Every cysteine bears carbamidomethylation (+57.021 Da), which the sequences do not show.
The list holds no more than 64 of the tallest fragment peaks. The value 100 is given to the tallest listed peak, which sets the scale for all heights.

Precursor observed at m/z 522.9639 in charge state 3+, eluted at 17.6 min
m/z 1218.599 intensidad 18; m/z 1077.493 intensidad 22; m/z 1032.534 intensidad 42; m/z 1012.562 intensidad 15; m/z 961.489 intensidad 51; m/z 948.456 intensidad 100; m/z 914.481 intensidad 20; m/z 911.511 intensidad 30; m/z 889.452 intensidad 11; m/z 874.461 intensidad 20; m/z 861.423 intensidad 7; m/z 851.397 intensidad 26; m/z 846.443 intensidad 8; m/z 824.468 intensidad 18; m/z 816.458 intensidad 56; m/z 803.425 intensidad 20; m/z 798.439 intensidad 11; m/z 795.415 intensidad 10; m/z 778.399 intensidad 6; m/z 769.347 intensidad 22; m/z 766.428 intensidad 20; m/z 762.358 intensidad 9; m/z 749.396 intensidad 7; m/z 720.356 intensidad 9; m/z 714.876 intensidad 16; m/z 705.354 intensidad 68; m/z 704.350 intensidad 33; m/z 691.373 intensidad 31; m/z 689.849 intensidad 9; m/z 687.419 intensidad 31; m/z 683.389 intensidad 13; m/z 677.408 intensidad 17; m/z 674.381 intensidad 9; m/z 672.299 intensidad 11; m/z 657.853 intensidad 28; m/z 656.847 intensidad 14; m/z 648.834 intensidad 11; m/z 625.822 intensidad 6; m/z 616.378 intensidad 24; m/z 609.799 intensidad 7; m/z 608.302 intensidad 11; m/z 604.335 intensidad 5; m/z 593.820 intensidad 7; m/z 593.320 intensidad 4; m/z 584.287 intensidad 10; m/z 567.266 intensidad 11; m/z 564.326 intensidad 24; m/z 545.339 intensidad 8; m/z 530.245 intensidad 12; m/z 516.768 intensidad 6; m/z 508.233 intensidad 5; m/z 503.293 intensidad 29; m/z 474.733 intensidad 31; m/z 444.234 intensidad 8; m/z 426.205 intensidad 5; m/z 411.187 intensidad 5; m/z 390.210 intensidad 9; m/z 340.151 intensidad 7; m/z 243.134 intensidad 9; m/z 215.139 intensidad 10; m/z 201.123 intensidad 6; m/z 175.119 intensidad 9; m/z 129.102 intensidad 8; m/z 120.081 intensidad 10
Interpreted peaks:
mz,ion
911.511,y7
564.326,y4
677.408,y5
1012.562,y8
120.081,immonium F
175.119,y1
Hits:
1) VKVNNTSFINFKR (confidence 0.90)
Mods: none | Molecular formula: C71H115N21O19 | Bond coverage: 5 of 12 | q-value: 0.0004 | Source protein: pyruvate decarboxylase (PPAR00522_LOCUS19080, A0A7S0VED7) | Order taken from the database: V1-N5, S7-F8, N10-K12

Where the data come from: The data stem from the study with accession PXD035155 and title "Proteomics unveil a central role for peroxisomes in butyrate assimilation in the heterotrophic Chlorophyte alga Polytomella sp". The sample was obtained from Polytomella sp. SAG 198.80. The sample: strain: SAG 198.80; material: cells; medium: HAP medium with acetate (1 gC/L); time: exponential growth phase. Proteins were cut into peptides with trypsin. The measurements were made on Q Exactive HF.